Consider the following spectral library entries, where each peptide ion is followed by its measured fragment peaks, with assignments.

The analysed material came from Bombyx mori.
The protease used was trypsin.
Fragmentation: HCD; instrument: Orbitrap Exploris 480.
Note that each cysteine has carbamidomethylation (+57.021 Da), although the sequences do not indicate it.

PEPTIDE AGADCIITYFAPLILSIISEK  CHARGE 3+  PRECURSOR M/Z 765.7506
169.10 6 internal-AP
173.13 4 internal-LS-CO
183.12 3
183.15 81 internal-PL-CO
191.12 4 internal-FA-CO
199.18 11 internal-II-CO
200.10 5 b3
201.12 12 internal-LS
211.14 89 internal-PL
219.11 4 internal-FA
227.18 9 internal-II
237.12 11 internal-TY-CO
244.09 4 internal-GAD
246.13 4 internal-CI-CO
258.15 7 y2-H2O
265.12 9 internal-TY
274.12 8 internal-CI
276.07 7 internal-DC
276.16 12 y2
282.18 9 internal-APL
283.15 10 internal-YF-CO
296.20 16 internal-ILS-H2O
296.23 4
298.14 3
311.14 5 internal-YF
314.21 16 internal-ILS
315.13 13 b4
324.23 37 internal-PLI
363.19 58 y3
387.21 7 internal-CII
389.15 8 internal-DCI
392.69 6
393.25 6
395.27 5 internal-APLI
399.30 4
404.12 3 internal-GADC
409.27 9
411.26 5
412.19 6 internal-TYF
427.29 12 internal-LILS
437.31 18 internal-PLIL
458.26 4 y4-H2O
460.19 4 internal-ADCI
470.25 4
474.22 12
475.16 11 b5
476.27 36 y4
483.23 5 internal-TYFA
494.26 3
497.24 6
506.34 14
512.27 5
517.21 7
524.35 14 internal-PLILS
543.22 4
556.85 23 y10 2+
560.25 9 a6
580.27 4
588.24 24 b6
589.36 21 y5
607.35 4
609.43 3
619.42 17
630.28 5
631.29 4
637.43 9 internal-PLILSI
671.28 10
673.34 4 a7
676.39 79 y6
701.33 21 b7
721.26 4
731.34 3
743.34 5
750.52 7
751.31 5
784.37 38 b8-H2O
789.47 96 y7
802.38 20 b8
819.37 4
834.35 8
835.33 4
852.35 5
902.56 86 y8
947.43 37 b9-H2O
948.42 16
965.44 34 b9
967.45 5
999.43 4
1015.64 34 y9
1094.49 5 b10-H2O
1112.71 100
1165.52 8
1166.54 5
1183.54 12 b11
1183.76 9
1184.56 11
1185.55 4
1330.80 5 y12
1393.67 4 b13
2130.84 4
Certainty: firm

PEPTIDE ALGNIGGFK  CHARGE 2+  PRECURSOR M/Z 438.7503
98.02 3
101.07 7
101.11 4 K immonium
102.06 8
104.05 18
110.07 21
112.04 23
115.05 9
115.09 5
120.08 40 F immonium
127.05 3
128.11 3
129.07 3
129.10 39 y1-H2O
130.07 3
130.09 17 y1-NH3
133.03 10
136.08 61
141.07 5
141.10 6
143.12 6
146.06 4
147.11 37 y1
150.06 30
153.10 5
157.13 100 a2
158.09 4
159.08 3
159.09 6
162.09 3
169.10 4
169.13 12
171.11 5
172.07 7
173.13 4
174.06 5
175.12 25
178.09 4
183.11 24
185.13 20 b2
186.13 4
187.11 3
197.13 8
199.18 8
200.14 8
201.12 24
205.10 3
211.11 17
217.14 3
219.11 4
228.13 10 internal-IGG
231.15 7
233.09 3
234.12 4
244.17 3
247.11 5
260.20 12
274.12 4
274.15 5
278.11 5
285.16 4 internal-LGN
288.21 3
290.15 6
292.13 3
294.18 8 y2
299.17 9
311.17 3
326.13 11
331.23 8
347.21 3
351.20 8 y3
375.23 3
391.20 6 y4-NH3
404.20 3
408.23 27 y4
411.24 4
421.22 18
444.32 5
462.24 4
470.27 4
504.27 3
516.29 4
518.28 3
521.31 12 y5
526.81 3
548.35 6
558.36 13
559.36 5
563.33 4
617.35 4
629.38 3
635.35 8 y6
647.42 4
675.35 5 y7-NH3
678.36 3
692.37 71 y7
721.43 27
765.39 6
805.46 5 y8
882.47 3
Certainty: firm

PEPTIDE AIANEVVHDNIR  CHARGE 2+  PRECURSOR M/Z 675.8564
147.11 100
157.10 8
157.13 77 a2
167.08 9
171.08 9
175.12 37 y1
185.09 8
185.13 42 b2
186.09 14
197.13 7
202.08 8
215.14 8
216.10 30
216.14 17
223.16 23
226.12 8
226.16 6
228.28 8
234.15 62
244.10 13
244.17 44
251.15 31
256.17 8 b3
260.20 22
261.16 20
272.17 10
287.13 9
298.18 8
299.17 8 internal-IAN
315.13 16 internal-ANE
315.17 22
317.11 11
322.19 6
325.19 7
327.67 7
331.20 13
335.19 50
343.16 7 internal-NEV
360.17 10
360.23 13
377.20 8 y6 2+
402.25 18 y3
414.19 12
416.26 7
423.27 10
426.74 7 y7 2+
430.19 9
432.25 10
437.76 12
448.28 8
451.76 14
482.25 8
494.30 10
499.25 11 b5
508.31 9
517.28 19 y4
548.28 7 y9 2+
583.80 14 y10 2+
588.29 19
588.79 11
609.81 55
631.36 8
639.32 10
642.36 24
648.33 8
648.84 7
654.33 55 y5
657.34 43
666.35 40
753.40 57 y6
755.44 16
763.38 7
794.45 11
796.35 9
852.48 35 y7
874.52 8
902.51 41
909.44 12
930.45 7
970.44 8
981.51 20 y8
987.59 29
988.61 12
1003.56 8
1015.60 36
1027.45 8
1072.52 8
1078.53 8 y9-NH3
1081.51 14
1088.65 10
1095.55 24 y9
1098.63 12
1099.50 21
1116.65 15
1166.59 41 y10
1185.63 6
1192.59 11
1218.60 17
1219.63 11
1221.68 7
Certainty: good

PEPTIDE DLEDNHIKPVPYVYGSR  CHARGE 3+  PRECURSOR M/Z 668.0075
157.13 7
158.09 4 y1-NH3
159.09 6
169.10 5
169.13 30 internal-PV-CO
175.12 22 y1
183.11 5
185.13 4
185.17 3
189.07 12
197.13 11 internal-PV
201.12 100 a2
209.17 3
213.09 3
215.14 15 internal-LE-CO
223.16 4 internal-HI-CO
229.12 18 b2
233.13 24 internal-PY-CO
243.13 12 internal-LE
251.15 4 internal-HI
252.11 3 internal-NH
255.14 5
261.12 21 internal-PY
263.14 3 internal-YV
272.17 93
283.14 5
294.18 4 internal-PVP
297.12 3
302.15 17
319.17 8 y3
333.19 4
358.16 4 b3
360.19 8 internal-VPY
365.20 3 internal-NHI
367.13 7 internal-DNH
416.26 3
421.22 23 y7 2+
465.21 4 y4-NH3
468.19 5
480.23 4
482.24 32 y4
484.25 7
494.26 7
496.18 12 internal-EDNH
506.26 4
531.77 4 b9 2+
545.31 6
567.31 5
581.31 39 y5
608.31 4
609.26 10
610.27 4
696.29 10 a6
697.31 3
708.37 11
709.39 3
719.34 4
724.29 23 b6
725.27 7
737.37 5
744.37 32 y6
765.42 4 y13 2+
804.44 5
805.41 4
809.38 5 a7
822.41 10
825.41 3
836.45 6
837.37 16 b7
841.42 90 y7
854.42 4
878.95 3 y15-NH3 2+
879.43 4
887.45 6 y15 2+
887.95 9 y15 2+ isotope
890.42 3
904.45 4
905.44 3 b16-H2O 2+
909.95 3
919.43 5
924.41 3
933.48 9
936.45 36
940.49 4 y8
941.48 3
945.46 4
947.46 4 b8-H2O
948.47 4 b8-H2O isotope
965.47 7 b8
966.46 5
980.53 5
1018.51 4
1035.53 24
1037.54 29 y9
1046.50 5
1065.55 4
1083.51 5
1161.59 9 b10
1165.64 11 y10
1205.63 6
Certainty: firm